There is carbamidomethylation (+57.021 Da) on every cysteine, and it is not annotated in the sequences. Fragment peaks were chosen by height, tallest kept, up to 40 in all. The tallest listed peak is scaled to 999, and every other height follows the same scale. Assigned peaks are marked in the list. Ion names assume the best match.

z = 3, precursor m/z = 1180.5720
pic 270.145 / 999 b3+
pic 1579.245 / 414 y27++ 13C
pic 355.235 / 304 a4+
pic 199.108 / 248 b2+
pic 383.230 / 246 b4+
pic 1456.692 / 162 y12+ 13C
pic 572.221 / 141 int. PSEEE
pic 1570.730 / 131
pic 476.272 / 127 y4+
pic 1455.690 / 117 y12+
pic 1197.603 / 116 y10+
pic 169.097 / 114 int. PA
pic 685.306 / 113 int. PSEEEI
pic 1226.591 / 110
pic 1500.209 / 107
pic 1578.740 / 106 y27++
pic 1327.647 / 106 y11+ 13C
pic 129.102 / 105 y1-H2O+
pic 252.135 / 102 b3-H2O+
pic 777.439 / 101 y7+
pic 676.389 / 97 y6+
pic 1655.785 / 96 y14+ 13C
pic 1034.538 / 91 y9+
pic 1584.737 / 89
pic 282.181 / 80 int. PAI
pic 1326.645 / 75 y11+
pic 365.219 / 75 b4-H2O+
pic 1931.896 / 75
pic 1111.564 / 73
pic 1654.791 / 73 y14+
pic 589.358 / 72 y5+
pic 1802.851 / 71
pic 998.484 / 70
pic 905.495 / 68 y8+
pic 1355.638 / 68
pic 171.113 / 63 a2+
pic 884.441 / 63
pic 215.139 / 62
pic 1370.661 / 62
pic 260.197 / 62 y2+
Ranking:
- TPAIPSEEEIKANLDEFAQEEYEQTSLSEIK selected as M+1 (tentative)
- TPAIPSEEEIKANLDEFAQ(deam)EEYEQTSLSEIK (doubtful)
- TPAIPSEEEIKAN(deam)LDEFAQEEYEQTSLSEIK (doubtful)
Measured neutral mass: 3538.694 Da (M+1 peak)

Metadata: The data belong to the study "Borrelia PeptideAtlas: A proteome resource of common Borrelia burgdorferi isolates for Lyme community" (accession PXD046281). Sample origin: Borreliella burgdorferi. Conditions of this sample: run type: fraction series; strain: B31-5A4; extract: total proteome, high pH reversed-phase fractionation; fraction: fraction 13.